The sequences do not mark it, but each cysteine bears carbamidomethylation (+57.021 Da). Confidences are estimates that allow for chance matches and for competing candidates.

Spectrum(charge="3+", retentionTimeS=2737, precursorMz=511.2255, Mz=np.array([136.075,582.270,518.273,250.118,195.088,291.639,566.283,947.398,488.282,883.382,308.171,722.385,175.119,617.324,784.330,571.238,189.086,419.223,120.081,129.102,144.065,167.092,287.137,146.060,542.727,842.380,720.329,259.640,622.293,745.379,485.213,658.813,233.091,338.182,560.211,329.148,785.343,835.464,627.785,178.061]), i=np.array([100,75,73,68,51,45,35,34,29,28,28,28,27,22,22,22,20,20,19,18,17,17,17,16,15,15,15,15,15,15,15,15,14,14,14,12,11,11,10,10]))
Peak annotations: 175.12 -> y_1, 338.18 -> y_2, 485.21 -> y_3, 582.27 -> y_4, 291.64 -> y_4²⁺, 784.33 -> y_6, 947.40 -> y_7, 542.73 -> y_8²⁺, 571.24 -> y_9²⁺, 627.79 -> y_10²⁺, 518.27 -> y_4-CH4SO, 259.64 -> y_4-CH4SO²⁺, 720.33 -> y_6-CH4SO, 250.12 -> a_2, 167.09 -> internal GH-CO, 195.09 -> internal GH, 308.17 -> internal LGH, 136.08 -> Y immonium
Possible peptides:
#1 NYLGHYSDPM(ox)YR | 95%
Modified residues: oxidation on M10; Chemical formula: C68H94N18O21S; Theoretical neutral mass: 1530.6562 Da; Precursor error: -1.0 ppm; Backbone bonds with an ion: 9 of 11; Protein match: Thrombospondin-1 (THBS1, P07996); Residues: 664-675; Protein's organism: Homo sapiens; Measured neutral mass: 1530.655 Da

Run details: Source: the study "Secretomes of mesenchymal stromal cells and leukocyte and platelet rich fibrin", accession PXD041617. The sample is from Homo sapiens. Experimental condition: material: L-PRF conditioned medium; extract: conditioned medium, 3 kDa ultrafiltration. Peptides were produced with trypsin as the protease. For these measurements the instrument was LTQ Orbitrap Elite and fragmentation was done by HCD.